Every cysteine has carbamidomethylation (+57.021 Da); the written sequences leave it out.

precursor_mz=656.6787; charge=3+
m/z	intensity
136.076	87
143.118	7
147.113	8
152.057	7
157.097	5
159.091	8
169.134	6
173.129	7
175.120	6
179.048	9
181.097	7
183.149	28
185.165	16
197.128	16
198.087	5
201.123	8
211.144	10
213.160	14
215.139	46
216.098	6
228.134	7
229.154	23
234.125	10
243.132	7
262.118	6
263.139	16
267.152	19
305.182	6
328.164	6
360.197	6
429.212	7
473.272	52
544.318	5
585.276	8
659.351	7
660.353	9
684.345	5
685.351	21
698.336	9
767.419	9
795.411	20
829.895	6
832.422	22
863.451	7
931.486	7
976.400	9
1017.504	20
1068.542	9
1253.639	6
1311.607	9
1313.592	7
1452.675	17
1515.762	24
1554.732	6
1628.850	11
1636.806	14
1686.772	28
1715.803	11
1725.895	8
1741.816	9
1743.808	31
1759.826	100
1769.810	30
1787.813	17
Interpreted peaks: 147.11: y1 +K | 305.18: y3 +GT | 473.27: y5 +PA | 685.35: y7 +PD | 832.42: y8 +F | 931.49: y9 +V | 1068.54: y10 +H | 1515.76: y14 | 1628.85: y15 +L | 1725.90: y16 +P | 863.45: y16^2+ | 243.13: b2 +EL | 228.13: y5-H2O^2+ | 215.14: a2 | 136.08: immonium Y
Best candidate: ELPLGVQYHVFPDPAGTK (prob. 99%)
Mods: none
Monoisotopic mass: 1967.0153 Da
Precursor mass error: -0.5 ppm
Explained intensity: 33%
Backbone bonds with an ion: 10 of 17
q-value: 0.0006
From protein: Fucose-1-phosphate guanylyltransferase (Fpgt, G5E8F4)
Location: 57-74
Species: Mus musculus
Neutral mass: 1967.014 Da
Residues whose order the peaks leave open: E1-L2, G5-Y8, P12-D13, P14-A15, G16-T17

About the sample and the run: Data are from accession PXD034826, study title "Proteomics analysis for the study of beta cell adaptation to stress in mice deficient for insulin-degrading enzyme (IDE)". The sample analysed here came from Mus musculus. Conditions of this sample: strain: NOD; material: pancreatic islets. Enzymatic digestion was performed using trypsin. Instrument of acquisition: timsTOF. Note that fragments of known charge are reported as if singly charged.